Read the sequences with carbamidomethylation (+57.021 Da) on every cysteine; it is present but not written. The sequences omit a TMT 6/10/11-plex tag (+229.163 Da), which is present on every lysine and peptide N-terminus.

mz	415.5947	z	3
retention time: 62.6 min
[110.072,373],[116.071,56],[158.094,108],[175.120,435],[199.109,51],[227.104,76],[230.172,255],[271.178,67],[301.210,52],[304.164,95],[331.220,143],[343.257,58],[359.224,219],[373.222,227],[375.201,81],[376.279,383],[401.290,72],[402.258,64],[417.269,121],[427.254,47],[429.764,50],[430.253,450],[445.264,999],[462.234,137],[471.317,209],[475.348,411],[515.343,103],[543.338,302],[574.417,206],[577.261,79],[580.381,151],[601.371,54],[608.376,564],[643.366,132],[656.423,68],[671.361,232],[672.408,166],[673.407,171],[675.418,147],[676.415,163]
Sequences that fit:
1. TNPEVVK | 98%
Modified residues: only the fixed ones | Molecular formula: C50[13C]8H99N11[15N]2O16 | Monoisotopic mass: 1243.7542 Da | Mass error: +6.5 ppm | Bond coverage: 5 of 6 | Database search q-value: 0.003 | Protein match: Serine--tRNA ligase (serS, B8FXX3) | Protein positions: 9-15 | Protein's organism: Desulfitobacterium hafniense | Order not fixed by the main ion series: P3-E4
What each peak is:
ion	m/z
tag ion	230.172
b1	331.220
y1	376.279
a2	417.269
b2-H2O	427.254
b2	445.264
y2	475.348
y3	574.417
a4	643.366
b4	671.361

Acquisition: Source species: Desulfitobacterium hafniense DCB-2. The sample: strain: DCB-2; material: cells; extract: OFF-Gel peptide fraction; fraction: 07. The proteins had been digested by trypsin. Fragmentation was carried out by HCD, with Orbitrap Fusion Lumos as the instrument.